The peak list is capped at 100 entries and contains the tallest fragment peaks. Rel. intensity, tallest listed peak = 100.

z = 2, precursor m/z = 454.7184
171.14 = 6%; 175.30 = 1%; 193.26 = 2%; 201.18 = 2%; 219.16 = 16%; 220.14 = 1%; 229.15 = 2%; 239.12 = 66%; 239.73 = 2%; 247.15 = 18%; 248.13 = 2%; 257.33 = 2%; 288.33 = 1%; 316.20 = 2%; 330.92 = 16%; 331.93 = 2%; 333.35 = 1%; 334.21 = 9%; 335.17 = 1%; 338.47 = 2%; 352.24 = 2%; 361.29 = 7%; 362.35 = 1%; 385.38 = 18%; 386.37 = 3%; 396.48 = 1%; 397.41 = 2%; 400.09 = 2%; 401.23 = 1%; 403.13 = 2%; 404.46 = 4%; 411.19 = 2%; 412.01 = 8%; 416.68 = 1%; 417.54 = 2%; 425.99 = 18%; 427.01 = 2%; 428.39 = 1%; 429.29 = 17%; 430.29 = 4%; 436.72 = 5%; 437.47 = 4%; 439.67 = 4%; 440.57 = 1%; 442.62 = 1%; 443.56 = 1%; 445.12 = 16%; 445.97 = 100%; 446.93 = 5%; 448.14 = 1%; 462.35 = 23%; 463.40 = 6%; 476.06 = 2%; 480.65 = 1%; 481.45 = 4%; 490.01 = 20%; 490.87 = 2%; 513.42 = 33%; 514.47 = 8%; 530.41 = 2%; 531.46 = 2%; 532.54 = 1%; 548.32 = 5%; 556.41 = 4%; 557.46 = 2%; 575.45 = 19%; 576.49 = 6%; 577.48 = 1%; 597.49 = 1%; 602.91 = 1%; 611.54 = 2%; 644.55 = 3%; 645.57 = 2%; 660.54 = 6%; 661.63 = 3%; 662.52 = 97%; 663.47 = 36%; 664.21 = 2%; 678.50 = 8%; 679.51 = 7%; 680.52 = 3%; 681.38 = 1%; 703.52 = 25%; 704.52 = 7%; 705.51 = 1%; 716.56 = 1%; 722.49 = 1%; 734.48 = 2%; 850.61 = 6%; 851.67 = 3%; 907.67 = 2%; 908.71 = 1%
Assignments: a2 (219.16), b2-H2O (229.15), b2 (247.15), b3 (334.21), y2 (361.29), y2 isotope (362.35), b4-H2O (429.29), b4-H2O isotope (430.29), precursor-H2O^2 (445.97), y3 (462.35), y3 isotope (463.40), b5-H2O (530.41), b5 (548.32), y4 (575.45), y4 isotope (576.49), y5 (662.52), y5 isotope (663.47)
Best match: DMSLTWR 0.99
Modifications: none; Chemical formula: C39H61N11O12S; Precursor error: +0.1 ppm; Intensity explained: 49%; Cleavages seen: 4 of 6; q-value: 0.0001

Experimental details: Taxonomy: Selaginella moellendorffii. Sample conditions: run type: fraction series; material: green tissue; extract: native protein extract, size exclusion chromatography; fraction: SEC fraction 26. Enzyme used for proteolysis: trypsin. The instrument was Orbitrap Fusion Lumos. Fragment masses are of low resolution, good to about 0.5 m/z.